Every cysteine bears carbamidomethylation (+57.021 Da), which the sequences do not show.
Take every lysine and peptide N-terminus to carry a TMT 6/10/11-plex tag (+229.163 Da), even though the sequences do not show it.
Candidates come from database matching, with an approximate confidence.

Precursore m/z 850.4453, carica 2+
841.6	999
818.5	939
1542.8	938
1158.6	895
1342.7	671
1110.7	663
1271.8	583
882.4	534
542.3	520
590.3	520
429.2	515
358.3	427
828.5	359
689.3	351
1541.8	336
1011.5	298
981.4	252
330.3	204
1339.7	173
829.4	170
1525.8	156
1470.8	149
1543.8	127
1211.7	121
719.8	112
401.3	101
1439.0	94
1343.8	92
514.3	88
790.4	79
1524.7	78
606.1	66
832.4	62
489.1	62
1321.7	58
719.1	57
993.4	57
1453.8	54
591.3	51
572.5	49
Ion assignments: 330.3 is a1 | 358.3 is b1 | 401.3 is a2 | 429.2 is b2 | 489.1 is y4 | 514.3 is a3 | 542.3 is b3 | 572.5 is y5-H2O | 590.3 is y5 | 591.3 is y5 isotope | 689.3 is b4 | 790.4 is a5 | 818.5 is b5 | 841.6 is precursor-H2O++ | 882.4 is y7 | 981.4 is b6 | 993.4 is y8-H2O | 1011.5 is y8 | 1110.7 is b7 | 1158.6 is y9 | 1211.7 is b8 | 1271.8 is y10 | 1321.7 is b9-H2O | 1339.7 is b9 | 1342.7 is y11 | 1343.8 is y11 isotope | 1439.0 is b10 | 1525.8 is b11
ID: QALFEYETQVSR (prob. 99%)
Modifications: only the fixed ones
Formula: C73[13C]4H119N18[15N]O24
Calculated monoisotopic mass: 1698.8780 Da
Error: -1.1 ppm
Matched intensity: 79%
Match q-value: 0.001
Termini: one end was not made by the enzyme

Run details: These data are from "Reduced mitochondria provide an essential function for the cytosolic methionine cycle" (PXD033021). Sampled organism(s): Paratrimastix pyriformis. The digesting enzyme was trypsin. Instrument: Orbitrap Fusion (fragmentation by CID). Fragment m/z values are accurate only to about 0.5.